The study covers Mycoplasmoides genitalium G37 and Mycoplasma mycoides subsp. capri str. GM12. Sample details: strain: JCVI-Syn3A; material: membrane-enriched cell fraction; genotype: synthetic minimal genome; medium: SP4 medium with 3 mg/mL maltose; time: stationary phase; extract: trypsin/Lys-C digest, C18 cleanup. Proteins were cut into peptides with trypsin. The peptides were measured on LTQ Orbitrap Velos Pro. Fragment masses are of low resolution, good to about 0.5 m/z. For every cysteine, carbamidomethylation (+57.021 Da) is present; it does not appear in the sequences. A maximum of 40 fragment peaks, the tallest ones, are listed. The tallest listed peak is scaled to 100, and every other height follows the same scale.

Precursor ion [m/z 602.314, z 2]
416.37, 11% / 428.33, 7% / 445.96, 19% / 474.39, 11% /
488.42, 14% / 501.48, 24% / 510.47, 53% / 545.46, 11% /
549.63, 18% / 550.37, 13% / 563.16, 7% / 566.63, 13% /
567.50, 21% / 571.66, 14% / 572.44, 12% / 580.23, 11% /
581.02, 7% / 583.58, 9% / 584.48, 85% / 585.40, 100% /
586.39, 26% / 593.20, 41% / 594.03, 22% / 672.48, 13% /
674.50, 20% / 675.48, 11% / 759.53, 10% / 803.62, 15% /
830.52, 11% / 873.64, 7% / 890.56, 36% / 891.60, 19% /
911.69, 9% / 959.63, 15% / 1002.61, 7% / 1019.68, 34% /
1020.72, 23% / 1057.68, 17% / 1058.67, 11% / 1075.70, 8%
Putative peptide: AIESEEELRK
Conf.: almost certain, 99%
PTMs: none
Intensity explained: 40%
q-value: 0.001
From protein: Cell division protein FtsZ (ftsZ, A0AAE2EJT1)
Specificity: one end was not made by the enzyme
Order not shown by the fragments: A1-I2, L8-R9
Fragment matches: 416.37 -> y3, 445.96 -> y7++, 510.47 -> y8++, 545.46 -> y4, 593.20 -> prec-H2O++, 674.50 -> y5, 675.48 -> y5 M+1, 803.62 -> y6, 890.56 -> y7, 891.60 -> y7 M+1, 1002.61 -> y8-NH3, 1019.68 -> y8, 1020.72 -> y8 M+1, 1057.68 -> b9, 1058.67 -> b9 M+1